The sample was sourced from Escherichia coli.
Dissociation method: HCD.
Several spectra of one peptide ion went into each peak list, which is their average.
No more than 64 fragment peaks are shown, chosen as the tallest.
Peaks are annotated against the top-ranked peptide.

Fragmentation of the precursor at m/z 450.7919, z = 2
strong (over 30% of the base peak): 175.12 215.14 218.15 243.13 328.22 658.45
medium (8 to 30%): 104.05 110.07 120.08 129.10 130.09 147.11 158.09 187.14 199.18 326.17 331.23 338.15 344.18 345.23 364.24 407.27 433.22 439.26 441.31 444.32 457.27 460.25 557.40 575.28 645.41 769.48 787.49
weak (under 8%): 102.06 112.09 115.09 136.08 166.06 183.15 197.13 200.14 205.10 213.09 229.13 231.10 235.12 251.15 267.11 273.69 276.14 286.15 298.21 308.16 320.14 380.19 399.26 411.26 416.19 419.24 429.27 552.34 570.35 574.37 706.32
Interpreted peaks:
| m/z | ion |
|---|---|
| 102.06 | imm E |
| 129.10 | y1-18 |
| 130.09 | y1-17 |
| 147.11 | y1 |
| 200.14 | y2-18 |
| 213.09 | int. ET-18 |
| 215.14 | a2 |
| 218.15 | y2 |
| 231.10 | int. ET |
| 243.13 | b2 |
| 298.21 | int. LIA |
| 326.17 | b3-18 |
| 328.22 | int. TIL |
| 331.23 | y3 |
| 344.18 | b3 |
| 429.27 | a4 |
| 439.26 | b4-18 |
| 441.31 | int. TILI |
| 444.32 | y4 |
| 457.27 | b4 |
| 552.34 | b5-18 |
| 557.40 | y5 |
| 570.35 | b5 |
| 658.45 | y6 |
| 769.48 | y7-18 |
| 787.49 | y7 |
Rank 1: IETILIAK
Confidence: 0.99
Molecular formula: C42H77N9O12 | Explained intensity: 59%